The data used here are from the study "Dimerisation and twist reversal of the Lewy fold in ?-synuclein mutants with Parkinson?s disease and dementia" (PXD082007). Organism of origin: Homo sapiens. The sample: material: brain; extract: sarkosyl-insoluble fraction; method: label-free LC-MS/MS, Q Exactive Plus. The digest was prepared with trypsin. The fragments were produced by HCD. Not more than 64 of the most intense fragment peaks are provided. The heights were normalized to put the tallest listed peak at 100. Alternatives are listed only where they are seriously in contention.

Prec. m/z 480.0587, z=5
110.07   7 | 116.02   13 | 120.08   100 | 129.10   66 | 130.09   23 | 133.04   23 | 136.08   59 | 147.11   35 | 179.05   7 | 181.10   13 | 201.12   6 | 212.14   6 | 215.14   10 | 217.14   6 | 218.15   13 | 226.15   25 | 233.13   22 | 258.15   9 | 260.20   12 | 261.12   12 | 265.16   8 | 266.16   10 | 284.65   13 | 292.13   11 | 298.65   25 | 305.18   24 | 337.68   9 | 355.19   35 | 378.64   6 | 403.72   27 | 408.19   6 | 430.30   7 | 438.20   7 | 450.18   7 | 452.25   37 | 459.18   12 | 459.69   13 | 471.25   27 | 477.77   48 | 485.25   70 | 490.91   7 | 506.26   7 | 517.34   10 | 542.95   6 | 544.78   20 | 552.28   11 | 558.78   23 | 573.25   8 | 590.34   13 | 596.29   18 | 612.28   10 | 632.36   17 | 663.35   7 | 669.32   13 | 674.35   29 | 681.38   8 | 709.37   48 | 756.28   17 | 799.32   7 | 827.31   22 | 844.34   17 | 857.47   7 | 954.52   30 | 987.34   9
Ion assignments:
- y1, 147.11
- y2, 260.20
- y4, 430.30
- y5, 517.34
- y6, 632.36
- y8, 857.47
- y9, 954.52
- y9^2, 477.77
- y11^2, 590.34
- b5, 596.29
- b5^2, 298.65
- b6, 709.37
- b6^2, 355.19
- b7^2, 403.72
- b8^2, 485.25
- b9^2, 558.78
- y1-18, 129.10
- y1-17, 130.09
- a6, 681.38
- internal-PK, 226.15
- internal-PY-28, 233.13
- internal-SAV, 258.15
- internal-PY, 261.12
- internal-PYF, 408.19
- internal-PPQD, 438.20
- H immonium, 110.07
- F immonium, 120.08
- Y immonium, 136.08
Proposed peptide: RSQSHLPYFTPKPPQDSAVIK
P(correct): 99%
Modified residues: none
Molecular formula: C109H170N30O31
Monoisotopic mass: 2395.2648 Da
Precursor mass error: -3.2 ppm
Share of listed intensity explained: 62%
Backbone bonds with an ion: 13 of 20
Taxon: Homo sapiens